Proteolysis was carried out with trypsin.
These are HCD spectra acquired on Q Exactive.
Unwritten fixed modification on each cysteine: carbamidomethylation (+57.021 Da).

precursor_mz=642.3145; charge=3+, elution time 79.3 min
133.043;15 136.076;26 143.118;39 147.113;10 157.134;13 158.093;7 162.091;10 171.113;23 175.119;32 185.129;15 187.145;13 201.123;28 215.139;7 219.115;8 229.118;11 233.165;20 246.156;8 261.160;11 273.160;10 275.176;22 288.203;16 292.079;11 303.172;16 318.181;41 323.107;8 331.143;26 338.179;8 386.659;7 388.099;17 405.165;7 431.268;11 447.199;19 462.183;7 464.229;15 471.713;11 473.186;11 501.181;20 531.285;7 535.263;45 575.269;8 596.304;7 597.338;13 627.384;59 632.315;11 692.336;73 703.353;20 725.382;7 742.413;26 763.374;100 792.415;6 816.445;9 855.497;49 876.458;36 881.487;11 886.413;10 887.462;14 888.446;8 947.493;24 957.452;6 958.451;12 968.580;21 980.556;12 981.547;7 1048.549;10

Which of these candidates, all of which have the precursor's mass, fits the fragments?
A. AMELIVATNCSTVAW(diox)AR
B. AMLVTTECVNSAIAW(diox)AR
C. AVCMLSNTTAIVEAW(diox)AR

C, that is, AVCMLSNTTAIVEAW(diox)AR.

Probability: 0.90
Fragment matches: 175.119 -> y1+ +R; 246.156 -> y2+ +A; 464.229 -> y3+ +W(diox); 535.263 -> y4+ +A; 763.374 -> y6+ +VE; 876.458 -> y7+ +I; 947.493 -> y8+ +A; 1048.549 -> y9+ +T; 632.315 -> y11++ +NT; 171.113 -> b2+ +AV; 331.143 -> b3+ +C; 462.183 -> b4+ +M; 575.269 -> b5+ +L; 158.093 -> y1-NH3+; 447.199 -> y3-NH3+; 143.118 -> a2+; 405.165 -> int. CML; 133.043 -> imm(C(cam))